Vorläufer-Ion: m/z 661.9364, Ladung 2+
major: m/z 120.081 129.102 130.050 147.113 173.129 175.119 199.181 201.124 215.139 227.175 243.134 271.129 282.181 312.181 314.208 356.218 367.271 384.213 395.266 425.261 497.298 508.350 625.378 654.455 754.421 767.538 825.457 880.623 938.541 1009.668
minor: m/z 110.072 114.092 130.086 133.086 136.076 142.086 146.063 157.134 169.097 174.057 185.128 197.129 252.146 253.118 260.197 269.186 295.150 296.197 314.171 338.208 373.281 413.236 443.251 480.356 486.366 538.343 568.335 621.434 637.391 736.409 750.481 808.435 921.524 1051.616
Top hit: SLLELLPALIIK
Assignment confidence: high
Close rivals: n/a
Mods: none | Error: -0.2 ppm | Matched intensity: 35% | Bond coverage: 9 of 11 | Precursor neutral mass: 1321.858 Da
Matched peaks:
- y1-H2O+, 129.102
- y1-NH3+, 130.086
- y1+, 147.113
- a2+, 173.129
- b2+, 201.124
- y2+, 260.197
- int(LPA), 282.181
- b3-H2O+, 296.197
- b3+, 314.208
- int(LLE-H2O), 338.208
- int(LLE), 356.218
- y3+, 373.281
- int(LLPA), 395.266
- b4+, 443.251
- y4+, 486.366
- int(PALII), 508.350
- y6+, 654.455
- y7+, 767.538
- y8+, 880.623
- y9+, 1009.668

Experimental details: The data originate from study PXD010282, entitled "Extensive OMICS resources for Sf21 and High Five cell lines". Species in the dataset: Spodoptera frugiperda and Trichoplusia ni. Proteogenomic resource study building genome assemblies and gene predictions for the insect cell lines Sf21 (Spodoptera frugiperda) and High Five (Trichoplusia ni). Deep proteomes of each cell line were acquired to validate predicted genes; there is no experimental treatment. The sample: strain: Sf21; material: cells; extract: tryptic peptides, high pH reversed-phase prefractionated; method: MaxQuant Andromeda peak list, HCD FTMS. The protein sample was treated with trypsin for digestion. Fragments with a clear isotope pattern were recalculated as singly charged ions.